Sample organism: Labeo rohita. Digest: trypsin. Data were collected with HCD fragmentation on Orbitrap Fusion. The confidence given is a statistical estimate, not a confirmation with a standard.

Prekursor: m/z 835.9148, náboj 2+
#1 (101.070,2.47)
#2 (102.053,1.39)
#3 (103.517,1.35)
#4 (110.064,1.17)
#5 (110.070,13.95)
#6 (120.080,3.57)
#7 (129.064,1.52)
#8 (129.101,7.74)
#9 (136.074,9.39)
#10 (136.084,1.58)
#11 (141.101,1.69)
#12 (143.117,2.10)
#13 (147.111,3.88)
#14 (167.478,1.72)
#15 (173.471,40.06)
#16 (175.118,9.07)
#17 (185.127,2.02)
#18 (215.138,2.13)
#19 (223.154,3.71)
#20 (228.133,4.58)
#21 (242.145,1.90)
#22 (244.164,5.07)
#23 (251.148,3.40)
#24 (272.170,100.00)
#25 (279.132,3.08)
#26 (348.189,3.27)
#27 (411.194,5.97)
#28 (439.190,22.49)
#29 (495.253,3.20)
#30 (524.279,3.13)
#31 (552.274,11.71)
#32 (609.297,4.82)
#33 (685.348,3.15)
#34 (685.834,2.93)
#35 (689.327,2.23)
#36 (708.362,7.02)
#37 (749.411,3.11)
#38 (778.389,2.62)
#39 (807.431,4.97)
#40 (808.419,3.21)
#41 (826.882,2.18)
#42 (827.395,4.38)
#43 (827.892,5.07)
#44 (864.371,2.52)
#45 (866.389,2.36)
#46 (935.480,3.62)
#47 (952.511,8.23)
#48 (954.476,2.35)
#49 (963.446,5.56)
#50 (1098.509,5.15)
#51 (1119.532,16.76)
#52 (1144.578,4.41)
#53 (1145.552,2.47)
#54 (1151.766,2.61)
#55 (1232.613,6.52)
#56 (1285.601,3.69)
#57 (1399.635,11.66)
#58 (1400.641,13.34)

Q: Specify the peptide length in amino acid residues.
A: 15 residues.

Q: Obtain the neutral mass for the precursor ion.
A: With 1.00728 as the proton mass, (m/z − 1.00728) × 2 = 1669.815 Da.

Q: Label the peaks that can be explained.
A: y2 272.170 | b4 439.190 | y10 1119.532 | Imm-H 110.070 | b13 iso1 1400.641 | b5 552.274 | b13 1399.635 | y1 175.118 | b7 708.362 | y11 1232.613 | a4 411.194 | y8 963.446 | p-NH3++ iso1 827.892 | b8 807.431 | b6 609.297 | int VQ 228.133 | p-NH3++ 827.395 | int HI-CO 223.154 | b9 935.480 | Imm-F 120.080 | int HI 251.148 | y12++ 685.348 | a5 524.279 | y14++ 778.389 | y7 864.371 | Imm-Q 101.070

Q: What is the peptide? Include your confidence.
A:
* DSVHIGVVQFSDDPR | 0.99

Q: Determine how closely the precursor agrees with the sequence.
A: Calc. m/z 835.9103, error +5.4 ppm.

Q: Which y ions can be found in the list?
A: y1, y2, y7, y8, y10, y11, y12 and y14.

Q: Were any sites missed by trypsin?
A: No site was missed.

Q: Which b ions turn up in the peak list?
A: b4, b5, b6, b7, b8, b9 and b13.